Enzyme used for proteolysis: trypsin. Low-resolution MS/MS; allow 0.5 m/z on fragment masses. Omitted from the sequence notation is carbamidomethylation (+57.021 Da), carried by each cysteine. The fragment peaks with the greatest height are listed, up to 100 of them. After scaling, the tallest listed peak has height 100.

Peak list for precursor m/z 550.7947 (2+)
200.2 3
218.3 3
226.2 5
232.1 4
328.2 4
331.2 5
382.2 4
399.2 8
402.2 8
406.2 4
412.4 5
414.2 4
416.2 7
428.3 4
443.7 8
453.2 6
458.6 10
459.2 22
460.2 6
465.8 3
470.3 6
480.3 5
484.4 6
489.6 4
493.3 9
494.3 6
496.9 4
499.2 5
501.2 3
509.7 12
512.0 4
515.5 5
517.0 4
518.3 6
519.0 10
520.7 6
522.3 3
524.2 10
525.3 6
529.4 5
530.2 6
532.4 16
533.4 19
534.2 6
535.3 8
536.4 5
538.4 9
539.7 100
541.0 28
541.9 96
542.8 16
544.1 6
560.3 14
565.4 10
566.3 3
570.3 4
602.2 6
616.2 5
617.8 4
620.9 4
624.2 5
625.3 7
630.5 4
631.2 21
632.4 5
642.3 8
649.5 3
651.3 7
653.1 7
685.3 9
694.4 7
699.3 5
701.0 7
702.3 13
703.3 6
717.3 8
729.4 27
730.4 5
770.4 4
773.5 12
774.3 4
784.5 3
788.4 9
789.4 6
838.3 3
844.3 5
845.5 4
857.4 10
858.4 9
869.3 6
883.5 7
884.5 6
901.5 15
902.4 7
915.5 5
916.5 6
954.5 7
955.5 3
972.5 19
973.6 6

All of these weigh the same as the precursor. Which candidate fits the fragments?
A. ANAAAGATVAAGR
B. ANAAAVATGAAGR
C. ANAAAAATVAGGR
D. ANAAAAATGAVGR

Answer: D

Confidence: very high, 99%
Interpreted peaks:
mz,ion
232.1,y2
328.2,b4
331.2,y3
382.2,b5-NH3
399.2,b5
402.2,y4
453.2,b6-NH3
459.2,y5
460.2,y5 iso1
470.3,b6
524.2,b7-NH3
541.9,prec-H2O²⁺
560.3,y6
625.3,b8-NH3
631.2,y7
632.4,y7 iso1
642.3,b8
685.3,y8-NH3
699.3,b9
702.3,y8
703.3,y8 iso1
770.4,b10
773.5,y9
774.3,y9 iso1
844.3,y10
869.3,b11
915.5,y11